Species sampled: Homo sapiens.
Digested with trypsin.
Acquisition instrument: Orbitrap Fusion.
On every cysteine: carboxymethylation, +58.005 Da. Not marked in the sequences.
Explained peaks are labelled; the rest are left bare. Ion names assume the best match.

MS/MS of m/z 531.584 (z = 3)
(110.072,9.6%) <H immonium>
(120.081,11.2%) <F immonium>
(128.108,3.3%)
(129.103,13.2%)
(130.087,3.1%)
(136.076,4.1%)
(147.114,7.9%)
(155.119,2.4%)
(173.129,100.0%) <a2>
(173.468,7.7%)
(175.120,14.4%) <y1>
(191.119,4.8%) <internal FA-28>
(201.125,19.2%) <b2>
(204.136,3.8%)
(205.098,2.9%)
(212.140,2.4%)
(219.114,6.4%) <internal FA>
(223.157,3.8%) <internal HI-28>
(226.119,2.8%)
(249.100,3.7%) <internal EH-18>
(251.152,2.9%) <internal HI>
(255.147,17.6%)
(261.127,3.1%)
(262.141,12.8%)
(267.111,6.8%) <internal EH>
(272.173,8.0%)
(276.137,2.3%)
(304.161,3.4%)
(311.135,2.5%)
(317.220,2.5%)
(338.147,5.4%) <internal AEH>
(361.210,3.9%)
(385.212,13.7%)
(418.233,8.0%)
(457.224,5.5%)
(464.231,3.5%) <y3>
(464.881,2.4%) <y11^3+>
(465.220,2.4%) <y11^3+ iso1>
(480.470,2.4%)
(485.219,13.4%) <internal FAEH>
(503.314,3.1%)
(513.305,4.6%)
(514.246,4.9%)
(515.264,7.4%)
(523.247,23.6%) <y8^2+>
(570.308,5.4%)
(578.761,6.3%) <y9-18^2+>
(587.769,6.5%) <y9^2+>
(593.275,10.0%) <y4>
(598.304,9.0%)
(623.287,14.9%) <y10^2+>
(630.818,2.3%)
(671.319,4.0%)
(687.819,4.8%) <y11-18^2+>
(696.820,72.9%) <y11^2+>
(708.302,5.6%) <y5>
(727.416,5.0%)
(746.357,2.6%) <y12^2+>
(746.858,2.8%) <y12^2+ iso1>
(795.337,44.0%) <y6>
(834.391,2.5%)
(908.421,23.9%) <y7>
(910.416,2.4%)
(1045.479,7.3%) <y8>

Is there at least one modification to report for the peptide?
No modification to report.

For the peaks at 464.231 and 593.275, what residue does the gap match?
Observed difference: 129.044. Matching residue: glutamate (E). Residue mass: 129.043.

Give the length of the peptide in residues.
Peptide length = 13 residues.

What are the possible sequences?
TVFAEHISDECKR - 99%